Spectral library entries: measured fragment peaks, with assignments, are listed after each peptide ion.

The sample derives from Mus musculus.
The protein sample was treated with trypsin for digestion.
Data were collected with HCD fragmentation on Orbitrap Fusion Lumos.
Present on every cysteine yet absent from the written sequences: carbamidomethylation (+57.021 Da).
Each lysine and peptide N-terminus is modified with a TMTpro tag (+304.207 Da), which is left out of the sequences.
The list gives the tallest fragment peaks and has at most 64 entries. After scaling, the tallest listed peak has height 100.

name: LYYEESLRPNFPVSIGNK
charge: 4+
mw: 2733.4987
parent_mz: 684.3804
productMz: [110.071, 120.081, 136.076, 169.134, 173.129, 178.258, 183.149, 201.124, 225.043, 230.171, 239.095, 266.150, 282.181, 284.161, 299.062, 305.215, 341.019, 355.070, 359.029, 388.288, 418.299, 429.089, 434.258, 442.315, 451.321, 461.305, 491.849, 547.341, 555.879, 565.364, 581.363, 591.398, 605.359, 621.384, 622.385, 641.921, 646.411, 679.869, 690.448, 735.470, 744.427, 784.917, 785.417, 805.477, 806.477, 820.472, 822.502, 844.450, 844.954, 850.439, 858.449, 858.951, 873.469, 889.001, 907.478, 924.549, 943.015, 957.012, 986.531, 991.523, 1000.528, 1002.512, 1019.578, 1224.774]
int: [6, 15, 8, 6, 18, 5, 5, 5, 4, 9, 6, 12, 4, 5, 4, 13, 4, 16, 27, 14, 13, 19, 7, 5, 30, 3, 4, 20, 4, 28, 16, 7, 11, 6, 78, 5, 30, 15, 18, 6, 10, 4, 53, 3, 3, 11, 14, 5, 69, 4, 5, 100, 7, 10, 11, 3, 14, 25, 10, 40, 32, 3, 4, 4]
ion: [null, "imm(F)", "imm(Y)", null, "int. SL-28", null, null, "int. SL", null, null, null, "int. PVS-18", null, "int. PVS", null, "cleaved tag", null, null, null, null, "b1", null, null, null, "y1", null, null, null, null, "y2", "b2", null, "y3-17", null, "y3", null, null, "b8^2+", null, "y4", "b3", null, "b10^2+", "y5-17", "y5-17 13C", null, "y5", null, null, "b11-17^2+", null, "b11^2+", "b4", null, "b12^2+", null, null, "b13^2+", null, "b14-18^2+", "b14^2+", "b5", null, null]
Reliability: secure

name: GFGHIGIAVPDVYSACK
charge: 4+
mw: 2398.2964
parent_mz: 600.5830
productMz: [110.072, 119.049, 136.076, 159.077, 178.262, 193.097, 194.648, 213.087, 230.171, 233.093, 242.150, 284.161, 297.665, 305.215, 306.179, 312.156, 338.199, 341.698, 352.196, 388.288, 408.739, 435.773, 437.249, 450.318, 451.321, 463.294, 479.794, 493.792, 515.314, 520.313, 522.358, 528.808, 529.310, 548.825, 556.841, 561.834, 564.847, 566.326, 570.340, 570.839, 578.845, 603.381, 611.352, 613.388, 618.376, 626.880, 627.382, 674.417, 676.917, 682.389, 684.885, 703.386, 705.427, 720.422, 734.420, 769.421, 816.469, 844.472, 873.489, 932.486, 986.576, 1017.592, 1057.614, 1156.682]
int: [5, 3, 57, 2, 5, 4, 3, 18, 5, 7, 3, 4, 3, 6, 23, 10, 7, 2, 22, 4, 12, 5, 48, 2, 50, 3, 19, 39, 2, 8, 5, 3, 100, 3, 3, 6, 11, 7, 3, 27, 55, 3, 48, 7, 2, 3, 28, 6, 12, 19, 36, 13, 10, 5, 8, 19, 5, 10, 3, 3, 5, 3, 7, 9]
ion: ["imm(H)", null, "imm(Y)", "int. SA", null, null, null, "int. PD", null, null, "int. GIA", null, "y2-17^2+", "cleaved tag", "y2^2+", "int. VPD", null, "y3^2+", "b4^2+", null, "b5^2+", null, "b6^2+", null, "y1", null, null, "b7^2+", null, null, null, null, "b8^2+", null, null, null, null, "b3", null, null, "b9^2+", null, "y2", null, null, null, null, null, null, "y3", "b11^2+", "b4", null, null, "b12^2+", "y4", "b5", null, "b6", "y5", "b7", null, "b8", "b9"]
Reliability: secure

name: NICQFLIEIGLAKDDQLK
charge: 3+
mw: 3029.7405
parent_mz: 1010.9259
productMz: [104.107, 110.071, 120.081, 136.076, 169.133, 175.119, 178.263, 230.170, 232.177, 289.097, 305.214, 323.226, 388.288, 410.719, 419.257, 436.166, 450.319, 451.320, 459.224, 470.257, 474.252, 483.753, 484.253, 504.346, 532.339, 549.247, 562.351, 564.406, 579.381, 671.672, 692.371, 692.464, 713.437, 719.404, 738.317, 756.425, 769.417, 769.975, 797.983, 807.490, 820.431, 838.477, 855.029, 889.513, 919.545, 922.514, 939.509, 967.499, 976.086, 1005.574, 1077.568, 1080.582, 1124.584, 1145.643, 1153.616, 1170.151, 1193.666, 1240.634, 1259.710, 1322.712, 1323.699, 1354.813, 1435.810, 1595.951]
int: [11, 15, 28, 17, 17, 10, 100, 86, 19, 15, 54, 27, 20, 17, 85, 13, 10, 90, 10, 17, 13, 13, 29, 16, 54, 10, 14, 22, 14, 10, 39, 31, 14, 11, 10, 10, 14, 15, 13, 32, 84, 20, 17, 14, 12, 25, 14, 83, 11, 10, 15, 84, 12, 15, 15, 25, 40, 13, 19, 36, 11, 11, 25, 11]
ion: [null, null, "imm(F)", null, null, null, null, null, null, "int. CQ", "cleaved tag", null, null, null, "b1", "int. CQF", null, "y1", null, null, null, null, null, "a2", "b2", "int. ICQF", null, "y2", null, null, "b3", "y3", "y7^2+", null, null, null, null, "y8^2+", null, "y4", "b4", null, "y10^2+", null, "y11^2+", "y5", "a5", "b5", "y12^2+", null, null, "b6", null, null, null, "b15^2+", "b7", null, null, "b8", null, "y6", "b9", "y9"]
Reliability: secure